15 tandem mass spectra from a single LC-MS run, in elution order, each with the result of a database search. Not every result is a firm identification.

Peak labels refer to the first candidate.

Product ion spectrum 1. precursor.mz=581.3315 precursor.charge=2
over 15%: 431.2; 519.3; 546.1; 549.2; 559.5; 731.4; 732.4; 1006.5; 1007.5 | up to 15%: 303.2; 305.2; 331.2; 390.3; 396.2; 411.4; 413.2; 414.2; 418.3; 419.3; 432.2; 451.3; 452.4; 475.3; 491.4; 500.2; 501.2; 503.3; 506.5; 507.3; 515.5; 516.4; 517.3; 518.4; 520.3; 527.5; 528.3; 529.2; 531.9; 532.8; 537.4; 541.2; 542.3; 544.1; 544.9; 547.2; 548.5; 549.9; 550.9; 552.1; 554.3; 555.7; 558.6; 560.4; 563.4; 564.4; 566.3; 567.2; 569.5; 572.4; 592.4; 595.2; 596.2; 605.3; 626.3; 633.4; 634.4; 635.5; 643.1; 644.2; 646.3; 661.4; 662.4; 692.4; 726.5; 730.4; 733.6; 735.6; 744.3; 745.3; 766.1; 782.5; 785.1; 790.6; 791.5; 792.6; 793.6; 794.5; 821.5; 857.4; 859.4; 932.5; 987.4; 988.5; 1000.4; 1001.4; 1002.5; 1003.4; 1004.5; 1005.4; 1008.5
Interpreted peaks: 390.3 is a1 | 413.2 is y3-H2O | 418.3 is b1 | 419.3 is b1 isotope | 431.2 is y3 | 432.2 is y3 isotope | 519.3 is b2 | 520.3 is b2 isotope | 546.1 is y4 | 547.2 is y4 isotope | 572.4 is parent-H2O^2 | 626.3 is y5-NH3 | 731.4 is b4 | 732.4 is b4 isotope | 744.3 is y6 | 745.3 is y6 isotope | 859.4 is b5 | 987.4 is b6 | 988.5 is b6 isotope
Assignment: (tmtpro)-LTPN(deam)QQR (99%)

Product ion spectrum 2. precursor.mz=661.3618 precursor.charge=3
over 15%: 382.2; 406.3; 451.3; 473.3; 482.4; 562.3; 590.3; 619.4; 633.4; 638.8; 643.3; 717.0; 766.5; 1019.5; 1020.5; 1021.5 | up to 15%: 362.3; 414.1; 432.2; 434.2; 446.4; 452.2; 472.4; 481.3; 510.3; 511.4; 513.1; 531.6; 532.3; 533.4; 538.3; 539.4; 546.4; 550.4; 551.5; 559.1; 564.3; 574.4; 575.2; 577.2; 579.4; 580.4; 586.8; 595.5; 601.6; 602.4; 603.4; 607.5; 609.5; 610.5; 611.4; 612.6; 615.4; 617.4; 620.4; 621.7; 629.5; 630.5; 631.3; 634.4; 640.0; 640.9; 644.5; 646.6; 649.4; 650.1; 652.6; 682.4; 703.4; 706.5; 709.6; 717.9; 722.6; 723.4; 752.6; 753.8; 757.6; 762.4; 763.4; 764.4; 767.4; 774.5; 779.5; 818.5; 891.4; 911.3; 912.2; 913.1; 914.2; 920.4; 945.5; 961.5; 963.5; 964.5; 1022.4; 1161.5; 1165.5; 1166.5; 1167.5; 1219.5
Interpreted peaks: 446.4 is b5^2 | 451.3 is y1 | 452.2 is y1 isotope | 473.3 is y7-H2O^2 | 482.4 is y7^2 | 546.4 is b2 or y8^2 | 550.4 is y2 | 551.5 is y2 isotope | 590.3 is y3-NH3 | 607.5 is y3 | 615.4 is b3-H2O | 633.4 is b3 | 634.4 is b3 isotope | 717.0 is b11^2 | 722.6 is y4 | 766.5 is b12^2 | 779.5 is y5 | 891.4 is b5 | 963.5 is y7 | 964.5 is y7 isotope | 1019.5 is b6 | 1020.5 is b6 isotope
Assignment: (tmtpro)-QLSEEQPSGN(deam)GVK(tmtpro) (95%)

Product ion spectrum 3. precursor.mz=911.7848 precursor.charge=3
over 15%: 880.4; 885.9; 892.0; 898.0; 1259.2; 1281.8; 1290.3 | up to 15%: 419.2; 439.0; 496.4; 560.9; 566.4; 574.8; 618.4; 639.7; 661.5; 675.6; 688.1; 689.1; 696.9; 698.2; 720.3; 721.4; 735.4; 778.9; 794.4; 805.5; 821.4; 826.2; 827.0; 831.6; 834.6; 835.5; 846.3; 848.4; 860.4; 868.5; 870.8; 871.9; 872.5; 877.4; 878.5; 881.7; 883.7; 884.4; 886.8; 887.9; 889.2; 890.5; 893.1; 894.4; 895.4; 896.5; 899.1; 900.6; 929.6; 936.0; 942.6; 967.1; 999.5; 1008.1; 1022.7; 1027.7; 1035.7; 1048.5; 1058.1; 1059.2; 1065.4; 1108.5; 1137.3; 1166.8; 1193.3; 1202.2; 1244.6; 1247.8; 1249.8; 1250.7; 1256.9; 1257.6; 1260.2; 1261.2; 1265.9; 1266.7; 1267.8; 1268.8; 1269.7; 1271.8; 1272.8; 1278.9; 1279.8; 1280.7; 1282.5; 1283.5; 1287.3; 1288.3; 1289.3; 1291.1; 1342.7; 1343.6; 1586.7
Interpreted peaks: 618.4 is b9^2 | 720.3 is b5 | 735.4 is b11^2 | 835.5 is b13^2 | 848.4 is a6 or b22-NH3^3 | 871.9 is y16^2 | 892.0 is b14^2 | 929.6 is y17^2 | 936.0 is b15^2 | 1137.3 is y21^2 | 1202.2 is b21^2
Assignment: (tmtpro)-GVSGDRDEN(deam)SFSLNSSISSSARR (75%) / (tmtpro)-GVSGDRDENSFSLN(deam)SSISSSARR (10%)

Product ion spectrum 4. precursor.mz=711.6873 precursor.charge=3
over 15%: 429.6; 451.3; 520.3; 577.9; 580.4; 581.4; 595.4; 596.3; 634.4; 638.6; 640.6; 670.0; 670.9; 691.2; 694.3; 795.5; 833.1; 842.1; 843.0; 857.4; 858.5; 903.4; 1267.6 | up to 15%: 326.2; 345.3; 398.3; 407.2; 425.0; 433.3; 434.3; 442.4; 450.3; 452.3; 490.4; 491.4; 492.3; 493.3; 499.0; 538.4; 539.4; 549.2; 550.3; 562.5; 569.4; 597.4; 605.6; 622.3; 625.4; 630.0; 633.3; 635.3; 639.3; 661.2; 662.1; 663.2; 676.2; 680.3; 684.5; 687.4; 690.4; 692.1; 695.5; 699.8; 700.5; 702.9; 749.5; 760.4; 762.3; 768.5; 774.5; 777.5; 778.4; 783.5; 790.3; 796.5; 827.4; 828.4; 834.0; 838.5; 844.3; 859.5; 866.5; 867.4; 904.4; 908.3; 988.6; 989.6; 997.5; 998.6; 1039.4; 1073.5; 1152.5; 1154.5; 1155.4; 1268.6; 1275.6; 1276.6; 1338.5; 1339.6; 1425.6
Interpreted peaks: 398.3 is y4^2 | 433.3 is y1-H2O | 451.3 is y1 | 452.3 is y1 isotope | 520.3 is b7^2 | 577.9 is b8^2 | 580.4 is y2 | 581.4 is y2 isotope | 622.3 is b3 | 625.4 is b9-H2O^2 | 634.4 is b9^2 | 670.0 is b10^2 | 699.8 is y10^2 | 768.5 is b12-H2O^2 | 777.5 is b12^2 or y4-H2O | 795.5 is y4 | 796.5 is y4 isotope | 833.1 is b13-H2O^2 | 842.1 is b13^2 | 866.5 is y5 | 867.4 is y5 isotope | 908.3 is b6 | 1039.4 is b7 | 1154.5 is b8 | 1155.4 is b8 isotope | 1267.6 is b9 | 1268.6 is b9 isotope | 1338.5 is b10 | 1339.6 is b10 isotope | 1425.6 is b11
Assignment: (tmtpro)-GMENGN(deam)MDLASQEK(tmtpro) (75%) / (tmtpro)-GMEN(deam)GNMDLASQEK(tmtpro) (20%)

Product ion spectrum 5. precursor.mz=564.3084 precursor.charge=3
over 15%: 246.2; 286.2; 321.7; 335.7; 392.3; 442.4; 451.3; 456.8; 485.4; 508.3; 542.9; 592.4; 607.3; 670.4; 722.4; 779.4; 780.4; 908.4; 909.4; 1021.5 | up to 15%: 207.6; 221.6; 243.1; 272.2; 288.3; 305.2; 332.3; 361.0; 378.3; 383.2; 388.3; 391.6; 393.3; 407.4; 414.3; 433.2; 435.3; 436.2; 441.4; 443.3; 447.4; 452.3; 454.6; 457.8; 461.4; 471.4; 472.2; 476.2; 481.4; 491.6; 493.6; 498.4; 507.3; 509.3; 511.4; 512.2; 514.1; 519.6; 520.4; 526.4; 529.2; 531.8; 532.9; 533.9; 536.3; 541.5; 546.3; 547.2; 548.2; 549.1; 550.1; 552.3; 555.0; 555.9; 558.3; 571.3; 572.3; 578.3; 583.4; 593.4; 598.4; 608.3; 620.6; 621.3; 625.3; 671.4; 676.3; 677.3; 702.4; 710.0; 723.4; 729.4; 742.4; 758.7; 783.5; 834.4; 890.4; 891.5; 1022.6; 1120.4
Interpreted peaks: 286.2 is b2^2 | 288.3 is y2 | 335.7 is b3^2 | 392.3 is b4^2 | 414.3 is a1 | 451.3 is y3 | 452.3 is y3 isotope | 456.8 is b5^2 | 485.4 is b6^2 | 508.3 is y4 | 509.3 is y4 isotope | 511.4 is y9^2 | 542.9 is b7^2 | 571.3 is b2 | 572.3 is b2 isotope | 592.4 is b8^2 | 607.3 is y5 | 608.3 is y5 isotope | 625.3 is y11^2 | 670.4 is b3 | 671.4 is b3 isotope | 702.4 is b10^2 | 722.4 is y6 | 723.4 is y6 isotope | 779.4 is y7 | 780.4 is y7 isotope | 783.5 is b4 | 908.4 is y8 | 909.4 is y8 isotope | 1021.5 is y9 | 1022.6 is y9 isotope
Assignment: (tmtpro)-HEVLEGN(deam)VGYLR (99%)

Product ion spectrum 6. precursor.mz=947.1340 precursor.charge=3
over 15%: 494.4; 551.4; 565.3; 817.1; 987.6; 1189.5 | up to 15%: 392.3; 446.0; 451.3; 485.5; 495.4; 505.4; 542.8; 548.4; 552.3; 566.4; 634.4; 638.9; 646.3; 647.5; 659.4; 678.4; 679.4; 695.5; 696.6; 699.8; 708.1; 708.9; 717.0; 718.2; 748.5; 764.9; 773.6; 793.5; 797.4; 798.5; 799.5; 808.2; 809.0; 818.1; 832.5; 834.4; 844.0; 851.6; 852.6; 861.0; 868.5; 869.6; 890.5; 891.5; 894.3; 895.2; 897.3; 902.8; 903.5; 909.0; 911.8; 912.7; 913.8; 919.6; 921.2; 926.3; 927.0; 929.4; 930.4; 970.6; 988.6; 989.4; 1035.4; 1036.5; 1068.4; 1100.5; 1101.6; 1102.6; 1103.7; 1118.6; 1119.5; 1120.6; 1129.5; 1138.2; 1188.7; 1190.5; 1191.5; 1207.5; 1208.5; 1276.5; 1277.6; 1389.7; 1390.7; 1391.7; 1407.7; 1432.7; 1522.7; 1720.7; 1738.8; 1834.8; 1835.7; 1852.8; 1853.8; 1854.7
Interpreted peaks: 392.3 is b1 | 451.3 is y1 | 494.4 is y6^2 | 505.4 is b2 | 548.4 is y2-NH3 | 551.4 is y7^2 | 565.3 is y2 | 566.4 is y2 isotope | 634.4 is b3 | 678.4 is y3 | 679.4 is y3 isotope | 717.0 is y10^2 | 773.6 is y11^2 | 793.5 is y4 | 797.4 is b4 | 798.5 is b4 isotope | 808.2 is y12-H2O^2 or y12-NH3^2 | 817.1 is y12^2 | 852.6 is y13^2 | 890.5 is y5 | 891.5 is y5 isotope | 987.6 is y6 | 988.6 is y6 isotope | 1035.4 is b6 | 1036.5 is b6 isotope | 1101.6 is y7 | 1102.6 is y7 isotope | 1118.6 is b7-H2O | 1119.5 is b7-H2O isotope | 1138.2 is b18^2 | 1189.5 is b8-H2O | 1190.5 is b8-H2O isotope | 1207.5 is b8 | 1208.5 is b8 isotope | 1276.5 is b9-H2O | 1277.6 is b9-H2O isotope | 1389.7 is b10-H2O | 1390.7 is b10-H2O isotope | 1407.7 is b10 | 1432.7 is y10 | 1522.7 is b11 | 1720.7 is b13-H2O | 1738.8 is b13 | 1834.8 is b14-H2O | 1835.7 is b14-NH3 | 1852.8 is b14 | 1853.8 is b14 isotope
Assignment: (tmtpro)-SLEYC(triox)STASIDSENPPDLNK(tmtpro) (90%)

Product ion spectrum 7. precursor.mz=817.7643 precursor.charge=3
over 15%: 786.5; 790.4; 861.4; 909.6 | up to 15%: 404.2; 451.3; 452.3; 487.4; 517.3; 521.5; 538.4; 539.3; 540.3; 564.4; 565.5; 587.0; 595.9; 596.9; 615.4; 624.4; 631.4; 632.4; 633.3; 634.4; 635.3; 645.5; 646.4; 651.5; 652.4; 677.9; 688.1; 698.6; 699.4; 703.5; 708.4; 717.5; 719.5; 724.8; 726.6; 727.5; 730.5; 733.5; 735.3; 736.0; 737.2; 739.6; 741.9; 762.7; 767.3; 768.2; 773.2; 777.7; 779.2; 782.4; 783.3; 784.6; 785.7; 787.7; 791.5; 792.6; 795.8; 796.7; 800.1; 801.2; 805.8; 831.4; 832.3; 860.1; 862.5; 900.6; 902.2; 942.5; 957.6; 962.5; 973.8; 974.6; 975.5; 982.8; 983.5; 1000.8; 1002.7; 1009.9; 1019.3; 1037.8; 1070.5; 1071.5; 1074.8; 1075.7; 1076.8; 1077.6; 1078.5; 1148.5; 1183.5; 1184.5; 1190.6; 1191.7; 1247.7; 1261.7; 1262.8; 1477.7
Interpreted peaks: 404.2 is b1 | 487.4 is y4 | 517.3 is b2 | 595.9 is b8^2 | 631.4 is y12^2 | 634.4 is y5 | 635.3 is y5 isotope | 646.4 is b3 | 786.5 is b12-H2O^2 | 790.4 is y7 | 791.5 is y7 isotope | 795.8 is b12^2 | 861.4 is y8 | 862.5 is y8 isotope | 900.6 is b15-H2O^2 | 909.6 is b15^2 | 957.6 is y9-NH3 | 962.5 is b6 | 974.6 is y9 | 975.5 is y9 isotope | 1077.6 is b7 | 1078.5 is b7 isotope | 1190.6 is b8 | 1191.7 is b8 isotope | 1247.7 is b9 | 1261.7 is y12 | 1262.8 is y12 isotope | 1477.7 is b11
Assignment: (tmtpro)-VIESTQDLGN(deam)DLAGVM(ox)ALQR (95%)

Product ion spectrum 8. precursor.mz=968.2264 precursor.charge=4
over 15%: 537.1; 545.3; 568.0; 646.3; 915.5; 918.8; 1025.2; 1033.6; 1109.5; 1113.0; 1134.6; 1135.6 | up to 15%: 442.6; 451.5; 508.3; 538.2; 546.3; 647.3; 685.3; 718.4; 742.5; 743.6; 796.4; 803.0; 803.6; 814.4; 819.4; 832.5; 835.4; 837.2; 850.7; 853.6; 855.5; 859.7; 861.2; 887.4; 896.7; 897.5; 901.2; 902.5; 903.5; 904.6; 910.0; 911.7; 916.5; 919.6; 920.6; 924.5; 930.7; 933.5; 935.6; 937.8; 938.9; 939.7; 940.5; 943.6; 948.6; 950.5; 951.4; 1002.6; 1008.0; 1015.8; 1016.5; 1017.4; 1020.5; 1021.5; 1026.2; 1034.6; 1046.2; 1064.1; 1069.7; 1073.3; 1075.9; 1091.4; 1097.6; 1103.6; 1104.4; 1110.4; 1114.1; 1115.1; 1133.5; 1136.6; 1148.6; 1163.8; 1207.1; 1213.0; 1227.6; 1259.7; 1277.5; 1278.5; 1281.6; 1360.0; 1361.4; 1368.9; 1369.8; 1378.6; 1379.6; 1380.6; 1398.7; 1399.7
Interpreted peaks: 545.3 is y5 | 546.3 is y5 isotope | 646.3 is y6 | 647.3 is y6 isotope | 718.4 is b5 | 814.4 is y8-H2O | 819.4 is b6 | 832.5 is y8 | 859.7 is b15^2 | 902.5 is b7-H2O | 903.5 is b7-H2O isotope | 915.5 is y9-H2O | 916.5 is y9-H2O isotope | 933.5 is y9 | 1020.5 is y10 | 1021.5 is y10 isotope | 1025.2 is b18^2 | 1033.6 is b8 | 1034.6 is b8 isotope | 1134.6 is b9 | 1135.6 is b9 isotope | 1148.6 is y11
Assignment: (tmtpro)-SPAGTTTLTPSSQALTETPTSSDWQSTDATPTLTN (90%)

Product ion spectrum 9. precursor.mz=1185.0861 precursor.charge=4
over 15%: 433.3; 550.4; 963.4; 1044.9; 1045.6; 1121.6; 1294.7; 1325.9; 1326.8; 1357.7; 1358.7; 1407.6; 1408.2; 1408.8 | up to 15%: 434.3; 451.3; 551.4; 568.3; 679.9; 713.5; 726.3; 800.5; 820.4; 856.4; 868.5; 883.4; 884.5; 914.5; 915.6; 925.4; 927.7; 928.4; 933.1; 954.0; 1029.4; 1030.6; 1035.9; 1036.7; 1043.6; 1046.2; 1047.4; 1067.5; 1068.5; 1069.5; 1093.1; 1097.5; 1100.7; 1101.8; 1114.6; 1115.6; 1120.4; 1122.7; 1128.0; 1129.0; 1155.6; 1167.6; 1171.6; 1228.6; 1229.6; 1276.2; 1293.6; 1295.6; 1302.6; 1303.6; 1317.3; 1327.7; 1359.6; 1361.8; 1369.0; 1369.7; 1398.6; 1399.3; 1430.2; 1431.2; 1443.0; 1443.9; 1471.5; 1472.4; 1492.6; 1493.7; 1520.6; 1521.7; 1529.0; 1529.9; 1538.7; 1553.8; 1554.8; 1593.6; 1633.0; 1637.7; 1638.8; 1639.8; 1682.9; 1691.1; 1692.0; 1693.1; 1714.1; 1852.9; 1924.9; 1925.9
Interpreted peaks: 433.3 is b1 | 451.3 is y1 | 550.4 is y2 | 551.4 is y2 isotope | 713.5 is y3 | 800.5 is y4 | 914.5 is y5 | 1029.4 is b7 | 1043.6 is y6 | 1044.9 is y16^2 | 1100.7 is b8 | 1114.6 is y7 | 1115.6 is y7 isotope | 1171.6 is b9 | 1228.6 is b10 | 1229.6 is y19^2 | 1325.9 is b23^2 | 1357.7 is b11 | 1407.6 is y22^2 | 1471.5 is y24^2 | 1553.8 is b13 | 1691.1 is y28^2 | 1924.9 is b17 | 1925.9 is b17 isotope
Assignment: (tmtpro)-QPPGSEEAAGEPVQN(deam)GAPEEEQLPPESSYSLLAENSYVK(tmtpro) (60%) / (tmtpro)-Q(deam)PPGSEEAAGEPVQNGAPEEEQLPPESSYSLLAENSYVK(tmtpro) (5%)

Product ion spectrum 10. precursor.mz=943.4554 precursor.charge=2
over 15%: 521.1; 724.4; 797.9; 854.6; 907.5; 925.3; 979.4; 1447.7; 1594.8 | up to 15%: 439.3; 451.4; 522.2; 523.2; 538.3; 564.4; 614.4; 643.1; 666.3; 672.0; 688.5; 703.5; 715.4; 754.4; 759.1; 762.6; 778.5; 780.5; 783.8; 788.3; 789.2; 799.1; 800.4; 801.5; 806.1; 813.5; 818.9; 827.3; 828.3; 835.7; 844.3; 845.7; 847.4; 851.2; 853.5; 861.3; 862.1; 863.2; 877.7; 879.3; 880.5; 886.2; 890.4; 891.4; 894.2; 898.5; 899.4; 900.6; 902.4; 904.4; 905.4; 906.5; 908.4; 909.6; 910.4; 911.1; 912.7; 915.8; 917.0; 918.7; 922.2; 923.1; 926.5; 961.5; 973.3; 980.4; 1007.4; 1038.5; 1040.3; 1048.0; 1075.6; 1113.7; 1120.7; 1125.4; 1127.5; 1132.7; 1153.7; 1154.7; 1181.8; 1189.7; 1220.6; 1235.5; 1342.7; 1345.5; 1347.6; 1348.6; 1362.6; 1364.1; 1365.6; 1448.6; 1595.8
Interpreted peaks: 439.3 is y3 | 538.3 is y4 | 666.3 is y5 | 890.4 is b5-NH3 | 907.5 is b5 | 908.4 is b5 isotope | 961.5 is y8-H2O | 979.4 is y8 | 980.4 is y8 isotope | 1220.6 is b8 | 1348.6 is b9 | 1447.7 is b10 | 1448.6 is b10 isotope | 1594.8 is b11 | 1595.8 is b11 isotope
Assignment: (tmtpro)-EMNDLPDTQVFIC(cam) (80%)

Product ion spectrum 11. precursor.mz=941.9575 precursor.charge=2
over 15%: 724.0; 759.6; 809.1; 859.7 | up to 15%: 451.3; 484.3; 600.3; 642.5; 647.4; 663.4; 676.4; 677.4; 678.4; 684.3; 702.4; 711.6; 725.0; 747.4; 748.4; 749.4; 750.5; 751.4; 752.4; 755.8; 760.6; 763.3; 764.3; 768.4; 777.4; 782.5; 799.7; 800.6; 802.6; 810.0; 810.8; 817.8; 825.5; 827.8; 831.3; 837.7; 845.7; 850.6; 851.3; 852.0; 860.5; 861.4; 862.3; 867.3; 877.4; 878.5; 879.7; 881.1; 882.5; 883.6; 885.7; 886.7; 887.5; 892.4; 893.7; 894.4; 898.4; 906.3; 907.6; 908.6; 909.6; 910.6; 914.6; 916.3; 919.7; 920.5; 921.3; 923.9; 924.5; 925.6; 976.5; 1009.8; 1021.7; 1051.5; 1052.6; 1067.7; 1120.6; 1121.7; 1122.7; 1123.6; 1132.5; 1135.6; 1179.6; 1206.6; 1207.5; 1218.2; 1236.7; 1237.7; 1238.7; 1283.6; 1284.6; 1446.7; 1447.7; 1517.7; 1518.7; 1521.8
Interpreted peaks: 600.3 is y5 | 663.4 is b3 | 763.3 is y6 | 878.5 is a6 | 906.3 is b6 | 1120.6 is b8 | 1121.7 is b8 isotope | 1283.6 is b9 | 1284.6 is b9 isotope | 1446.7 is b10 | 1447.7 is b10 isotope | 1517.7 is b11 | 1518.7 is b11 isotope
Assignment: (tmtpro)-ENDSGVDVYYAVTF (90%)

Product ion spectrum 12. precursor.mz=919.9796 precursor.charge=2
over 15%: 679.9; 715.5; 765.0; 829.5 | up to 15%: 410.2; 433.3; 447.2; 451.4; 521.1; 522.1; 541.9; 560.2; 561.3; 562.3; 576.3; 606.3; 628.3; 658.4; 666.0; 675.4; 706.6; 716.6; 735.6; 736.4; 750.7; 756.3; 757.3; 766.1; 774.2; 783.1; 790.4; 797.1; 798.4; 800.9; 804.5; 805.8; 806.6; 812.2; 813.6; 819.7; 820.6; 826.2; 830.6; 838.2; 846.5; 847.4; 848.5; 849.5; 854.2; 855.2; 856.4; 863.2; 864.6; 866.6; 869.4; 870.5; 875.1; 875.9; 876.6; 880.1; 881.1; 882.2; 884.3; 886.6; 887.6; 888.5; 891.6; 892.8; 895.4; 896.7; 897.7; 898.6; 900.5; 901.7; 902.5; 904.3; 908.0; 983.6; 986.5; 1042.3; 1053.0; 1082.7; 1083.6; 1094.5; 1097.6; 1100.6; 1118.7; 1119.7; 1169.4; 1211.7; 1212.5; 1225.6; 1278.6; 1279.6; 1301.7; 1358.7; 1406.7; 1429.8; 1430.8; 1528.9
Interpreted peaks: 410.2 is y3 | 433.3 is b1 | 561.3 is b2 | 562.3 is b2 isotope | 628.3 is y5 | 757.3 is y6 | 856.4 is y7 | 870.5 is b5 | 983.6 is b6 | 1082.7 is b7 | 1083.6 is b7 isotope | 1211.7 is b8 | 1212.5 is b8 isotope | 1278.6 is y11 | 1279.6 is y11 isotope | 1358.7 is b9 | 1406.7 is y12 | 1429.8 is b10 | 1430.8 is b10 isotope | 1528.9 is b11
Assignment: (tmtpro)-QQPPDLVEFAVEY (90%)

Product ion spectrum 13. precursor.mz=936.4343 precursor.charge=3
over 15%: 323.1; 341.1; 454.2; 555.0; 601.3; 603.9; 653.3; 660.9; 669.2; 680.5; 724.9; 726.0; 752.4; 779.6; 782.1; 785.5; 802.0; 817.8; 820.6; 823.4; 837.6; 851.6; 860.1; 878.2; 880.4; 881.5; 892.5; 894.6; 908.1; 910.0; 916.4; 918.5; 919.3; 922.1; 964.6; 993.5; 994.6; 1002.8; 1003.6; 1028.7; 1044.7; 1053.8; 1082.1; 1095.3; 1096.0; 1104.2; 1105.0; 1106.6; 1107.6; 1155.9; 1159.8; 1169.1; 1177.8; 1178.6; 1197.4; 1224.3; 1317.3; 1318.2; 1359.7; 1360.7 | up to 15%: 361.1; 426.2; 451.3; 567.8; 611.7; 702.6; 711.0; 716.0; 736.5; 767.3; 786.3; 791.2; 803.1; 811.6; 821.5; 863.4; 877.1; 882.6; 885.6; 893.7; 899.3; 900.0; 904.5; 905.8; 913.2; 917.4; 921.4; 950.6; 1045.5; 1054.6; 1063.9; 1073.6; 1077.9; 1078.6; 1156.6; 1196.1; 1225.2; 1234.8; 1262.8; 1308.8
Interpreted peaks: -
Assignment: unknown

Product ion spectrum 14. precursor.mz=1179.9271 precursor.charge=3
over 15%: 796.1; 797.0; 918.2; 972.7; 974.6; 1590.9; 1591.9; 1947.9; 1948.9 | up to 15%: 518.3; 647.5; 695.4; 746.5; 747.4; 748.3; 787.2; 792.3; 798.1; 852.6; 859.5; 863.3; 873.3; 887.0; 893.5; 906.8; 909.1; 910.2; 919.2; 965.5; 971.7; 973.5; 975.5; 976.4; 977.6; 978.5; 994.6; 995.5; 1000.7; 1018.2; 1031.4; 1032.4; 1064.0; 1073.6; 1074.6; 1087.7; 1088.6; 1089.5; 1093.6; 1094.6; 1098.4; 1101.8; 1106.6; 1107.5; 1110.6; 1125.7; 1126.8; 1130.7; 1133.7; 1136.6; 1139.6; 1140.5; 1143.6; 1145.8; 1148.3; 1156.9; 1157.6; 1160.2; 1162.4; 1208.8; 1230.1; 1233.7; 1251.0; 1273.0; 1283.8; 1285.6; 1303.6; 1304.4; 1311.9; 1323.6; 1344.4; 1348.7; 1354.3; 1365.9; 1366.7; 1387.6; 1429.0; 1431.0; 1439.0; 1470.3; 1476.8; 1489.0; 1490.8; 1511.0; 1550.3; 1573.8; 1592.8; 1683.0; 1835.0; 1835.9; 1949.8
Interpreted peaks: 518.3 is y4 | 647.5 is b3 | 746.5 is y6 or b4 | 796.1 is y14^2 | 852.6 is y15^2 | 859.5 is b5 | 893.5 is y7 | 918.2 is b14^2 | 972.7 is b6 | 973.5 is b6 isotope | 974.6 is b15^2 | 994.6 is y8 | 995.5 is y8 isotope | 1087.7 is b7 | 1088.6 is b7 isotope | 1093.6 is y9 | 1208.8 is y10 | 1283.8 is y23^2 | 1348.7 is b9 | 1476.8 is b10 | 1590.9 is y14 | 1591.9 is y14 isotope | 1835.0 is b14 | 1835.9 is b14 isotope | 1947.9 is b15 | 1948.9 is b15 isotope
Assignment: (tmtpro)-QVDVLIDTC(cam)QGDDALPN(deam)GLDVTFEVTELR (90%)

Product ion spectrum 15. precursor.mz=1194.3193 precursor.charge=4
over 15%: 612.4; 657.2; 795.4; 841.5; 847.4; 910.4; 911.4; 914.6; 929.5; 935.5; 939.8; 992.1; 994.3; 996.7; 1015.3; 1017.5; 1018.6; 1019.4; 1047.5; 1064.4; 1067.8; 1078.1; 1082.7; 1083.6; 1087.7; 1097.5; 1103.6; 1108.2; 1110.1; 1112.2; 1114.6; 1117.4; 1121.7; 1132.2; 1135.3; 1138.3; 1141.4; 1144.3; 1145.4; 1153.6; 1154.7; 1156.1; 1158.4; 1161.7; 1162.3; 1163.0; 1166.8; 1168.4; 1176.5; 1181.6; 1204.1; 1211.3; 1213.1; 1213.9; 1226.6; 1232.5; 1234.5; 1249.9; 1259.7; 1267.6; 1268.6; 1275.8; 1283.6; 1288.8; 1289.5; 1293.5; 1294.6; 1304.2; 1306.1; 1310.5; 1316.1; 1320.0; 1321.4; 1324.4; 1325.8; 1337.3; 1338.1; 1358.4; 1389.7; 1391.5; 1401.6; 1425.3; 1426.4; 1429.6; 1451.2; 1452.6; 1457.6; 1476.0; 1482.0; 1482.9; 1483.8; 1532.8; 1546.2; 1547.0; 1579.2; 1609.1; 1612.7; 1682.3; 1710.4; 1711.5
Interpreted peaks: 612.4 is b5^2 | 795.4 is y6 | 910.4 is y7 | 911.4 is y7 isotope | 996.7 is b12^2 | 1082.7 is b14^2 | 1153.6 is y9 | 1204.1 is b16^2 | 1267.6 is y10 | 1389.7 is b19^2 | 1391.5 is y24^2 | 1425.3 is b20^2 | 1482.0 is b21^2 | 1546.2 is b22^2 | 1710.4 is b25^2
Assignment: (tmtpro)-EK(tmtpro)DLEPWDAGELTANEELEALENDVSNGWDPNDM(ox)FR as its M+1 isotope (75%) / (tmtpro)-EK(tmtpro)DLEPWDAGELTANEELEALENDVSNGWDP(ox)NDMFR as its M+1 isotope (10%)

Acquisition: Organism(s): Homo sapiens. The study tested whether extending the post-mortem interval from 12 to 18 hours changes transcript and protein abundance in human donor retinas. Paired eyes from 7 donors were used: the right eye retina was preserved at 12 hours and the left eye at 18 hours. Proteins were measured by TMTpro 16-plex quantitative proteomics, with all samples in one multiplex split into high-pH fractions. Sample details: material: retina (macular punch inferior to fovea); mixed in multiplex: post-mortem interval 12 h and 18 h, 7 donors; fraction: high pH fraction 20% acetonitrile. Digestion: trypsin. Note that the data were acquired on Orbitrap Eclipse with CID fragmentation. Fragment tolerance: 0.5 m/z.